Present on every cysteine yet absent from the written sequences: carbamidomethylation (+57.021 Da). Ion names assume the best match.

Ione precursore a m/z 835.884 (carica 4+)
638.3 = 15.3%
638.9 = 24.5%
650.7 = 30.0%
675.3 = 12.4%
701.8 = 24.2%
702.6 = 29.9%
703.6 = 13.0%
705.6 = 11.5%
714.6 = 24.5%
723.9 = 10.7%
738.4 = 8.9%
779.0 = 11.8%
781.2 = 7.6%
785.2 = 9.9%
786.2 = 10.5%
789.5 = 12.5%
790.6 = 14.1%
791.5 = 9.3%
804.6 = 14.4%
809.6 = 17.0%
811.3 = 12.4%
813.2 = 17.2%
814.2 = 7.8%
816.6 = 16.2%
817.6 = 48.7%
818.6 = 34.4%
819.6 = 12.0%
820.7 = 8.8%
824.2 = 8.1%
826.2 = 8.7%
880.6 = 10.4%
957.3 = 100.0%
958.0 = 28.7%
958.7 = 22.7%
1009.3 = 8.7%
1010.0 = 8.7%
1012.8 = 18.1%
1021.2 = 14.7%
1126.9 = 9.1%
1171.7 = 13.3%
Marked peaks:
m/z 650.7: b14(2+)
m/z 702.6: b7
m/z 703.6: b7 isotope
m/z 714.6: b15(2+)
m/z 789.5: y7
m/z 957.3: y17(2+)
m/z 1126.9: b22(2+)
m/z 1171.7: b12 or y22(2+)
Match: VSQGSKDPAEGDGAQPEETPRDGDKPEETQ(deam)GK
Reliability: 0.30
Next best: VSQGSKDPAEGDGAQPEETPRDGDKPEETQGK isolated at M+1, 0.15; VSQGSKDPAEGDGAQ(deam)PEETPRDGDKPEETQGK, 0.10; VSQ(deam)GSKDPAEGDGAQPEETPRDGDKPEETQGK, 0.05
Observed mass: 3339.507 Da

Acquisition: Sample origin: Homo sapiens. Protease for the digest: trypsin. The data were collected using CID fragmentation. Fragments were measured at unit resolution, so match them within 0.5 m/z.